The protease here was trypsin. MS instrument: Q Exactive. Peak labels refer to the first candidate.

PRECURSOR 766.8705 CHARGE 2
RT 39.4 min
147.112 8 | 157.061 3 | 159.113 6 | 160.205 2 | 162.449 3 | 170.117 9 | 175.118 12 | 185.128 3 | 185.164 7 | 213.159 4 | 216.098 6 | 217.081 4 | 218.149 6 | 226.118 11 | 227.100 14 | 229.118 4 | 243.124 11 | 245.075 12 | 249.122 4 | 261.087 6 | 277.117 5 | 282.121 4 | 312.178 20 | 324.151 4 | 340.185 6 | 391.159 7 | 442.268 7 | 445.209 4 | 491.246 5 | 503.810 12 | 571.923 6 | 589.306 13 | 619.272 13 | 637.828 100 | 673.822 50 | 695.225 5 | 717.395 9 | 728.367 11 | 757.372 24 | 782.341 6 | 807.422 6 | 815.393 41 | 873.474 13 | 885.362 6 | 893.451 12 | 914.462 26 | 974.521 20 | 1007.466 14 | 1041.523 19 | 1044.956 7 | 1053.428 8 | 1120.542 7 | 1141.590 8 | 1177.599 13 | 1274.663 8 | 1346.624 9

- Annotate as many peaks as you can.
  175.118 = y1 +R; 312.178 = y2 +H; 728.367 = y6; 815.393 = y7 +S; 914.462 = y8 +V; 1141.590 = y10 +NL; 245.075 = b2 +DE; 619.272 = b5 +FNL; 217.081 = a2; 391.159 = EFN internal

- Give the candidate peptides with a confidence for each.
  DEFNLVSSTIDHR
P(correct): 0.99

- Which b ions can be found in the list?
  b2 and b5.